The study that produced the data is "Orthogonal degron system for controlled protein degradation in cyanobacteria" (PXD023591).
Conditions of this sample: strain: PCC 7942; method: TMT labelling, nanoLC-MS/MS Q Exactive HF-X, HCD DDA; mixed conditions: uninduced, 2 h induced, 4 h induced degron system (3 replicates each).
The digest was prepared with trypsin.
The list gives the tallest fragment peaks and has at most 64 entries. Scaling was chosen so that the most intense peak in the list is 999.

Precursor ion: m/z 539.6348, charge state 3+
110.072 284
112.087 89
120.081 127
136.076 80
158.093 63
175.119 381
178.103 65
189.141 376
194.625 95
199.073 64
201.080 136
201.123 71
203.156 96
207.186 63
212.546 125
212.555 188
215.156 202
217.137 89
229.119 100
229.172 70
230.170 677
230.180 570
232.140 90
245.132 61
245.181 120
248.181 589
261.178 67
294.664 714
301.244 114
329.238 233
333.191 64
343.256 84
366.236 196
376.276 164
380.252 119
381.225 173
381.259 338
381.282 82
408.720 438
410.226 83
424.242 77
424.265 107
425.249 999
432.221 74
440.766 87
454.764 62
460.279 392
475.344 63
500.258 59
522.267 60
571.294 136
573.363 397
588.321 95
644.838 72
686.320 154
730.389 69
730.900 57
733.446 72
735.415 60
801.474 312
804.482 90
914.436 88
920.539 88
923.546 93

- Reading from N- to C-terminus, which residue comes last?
  R, arginine.

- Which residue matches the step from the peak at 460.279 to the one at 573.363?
  The gap amounts to 113.084; the matching residue is leucine or isoleucine (L/I) at residue mass 113.084.

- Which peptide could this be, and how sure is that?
  - (tmt)-VMIIDLDAERGR - very high

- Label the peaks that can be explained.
  112.087 (imm. R-17), 158.093 (y(1)-17), 175.119 (y(1)), 194.625 (y(3)^2), 230.170 (tag ion), 232.140 (y(2)), 294.664 (y(5)^2), 301.244 (a(1)), 329.238 (b(1)), 408.720 (y(7)^2), 460.279 (b(2)), 500.258 (y(4)-17), 571.294 (y(5)-17), 573.363 (b(3)), 588.321 (y(5)), 644.838 (y(11)^2), 686.320 (y(6)-17), 801.474 (b(5)), 914.436 (y(8)-17)

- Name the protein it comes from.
  Small ribosomal subunit protein bS1 (rpsA, P46228, Synechococcus sp.), residues 248 to 259.

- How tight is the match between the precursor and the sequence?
  The computed m/z is 539.6379; the error is therefore -5.7 ppm.

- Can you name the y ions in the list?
  y1, y2, y3, y5, y7 and y11.

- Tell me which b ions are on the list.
  b1, b2, b3 and b5.